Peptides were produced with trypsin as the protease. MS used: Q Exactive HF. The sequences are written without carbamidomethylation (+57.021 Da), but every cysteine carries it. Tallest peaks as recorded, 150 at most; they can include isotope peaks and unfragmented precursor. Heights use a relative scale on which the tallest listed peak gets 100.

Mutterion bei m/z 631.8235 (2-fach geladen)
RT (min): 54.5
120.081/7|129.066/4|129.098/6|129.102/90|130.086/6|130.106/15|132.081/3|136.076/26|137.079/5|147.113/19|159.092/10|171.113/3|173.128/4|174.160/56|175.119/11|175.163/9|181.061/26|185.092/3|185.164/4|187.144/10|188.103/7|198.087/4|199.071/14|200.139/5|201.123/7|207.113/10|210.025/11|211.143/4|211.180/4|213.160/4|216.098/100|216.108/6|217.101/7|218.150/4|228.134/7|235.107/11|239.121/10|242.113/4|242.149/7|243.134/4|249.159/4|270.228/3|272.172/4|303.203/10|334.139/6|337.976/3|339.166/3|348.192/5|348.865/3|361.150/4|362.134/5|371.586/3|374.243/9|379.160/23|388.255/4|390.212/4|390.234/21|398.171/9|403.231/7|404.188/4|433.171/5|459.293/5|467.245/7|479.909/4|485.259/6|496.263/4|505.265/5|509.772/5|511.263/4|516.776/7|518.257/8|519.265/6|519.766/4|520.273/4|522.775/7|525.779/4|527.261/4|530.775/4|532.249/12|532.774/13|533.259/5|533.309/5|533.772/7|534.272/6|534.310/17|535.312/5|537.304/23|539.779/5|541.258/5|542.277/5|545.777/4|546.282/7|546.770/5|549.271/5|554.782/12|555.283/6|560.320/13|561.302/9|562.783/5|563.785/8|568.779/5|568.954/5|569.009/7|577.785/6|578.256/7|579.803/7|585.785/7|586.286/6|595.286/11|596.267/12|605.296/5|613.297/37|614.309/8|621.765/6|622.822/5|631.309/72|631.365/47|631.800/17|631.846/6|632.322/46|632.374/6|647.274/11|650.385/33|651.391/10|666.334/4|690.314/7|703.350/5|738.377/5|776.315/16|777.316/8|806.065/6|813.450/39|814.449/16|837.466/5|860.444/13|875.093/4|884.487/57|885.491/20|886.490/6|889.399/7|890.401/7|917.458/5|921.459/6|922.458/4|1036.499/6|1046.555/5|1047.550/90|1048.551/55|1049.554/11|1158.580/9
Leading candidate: SQYAYLFSGVK - 99%
Modifications: none
Molecular formula: C60H87N13O17
Precursor mass error: -1.5 ppm
Bonds covered: 8 of 10
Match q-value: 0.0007
Neutral mass: 1261.632 Da
Residues the ladder does not order: S1-Q2, G9-V10
Peak assignments: 147.113 y1, 303.203 y3, 390.234 y4, 537.304 y5, 650.385 y6, 813.450 y7, 884.487 y8, 1047.550 y9, 216.098 b2, 379.160 b3, 129.102 y1-H2O, 130.086 y1-NH3, 1158.580 y10-NH3, 198.087 b2-H2O, 199.071 b2-NH3, 361.150 b3-H2O, 362.134 b3-NH3, 433.171 b4-NH3, 188.103 a2, 622.822 precursor-H2O++, 207.113 internal YA-CO, 235.107 internal YA, 348.192 internal AYL, 398.171 internal YAY, 120.081 immonium F, 136.076 immonium Y, 130.106 y1-H2O 13C, 137.079 immonium Y 13C, 217.101 b2 13C, 651.391 y6 13C, 814.449 y7 13C, 885.491 y8 13C, 886.490 y8 13C2, 1048.551 y9 13C, 1049.554 y9 13C2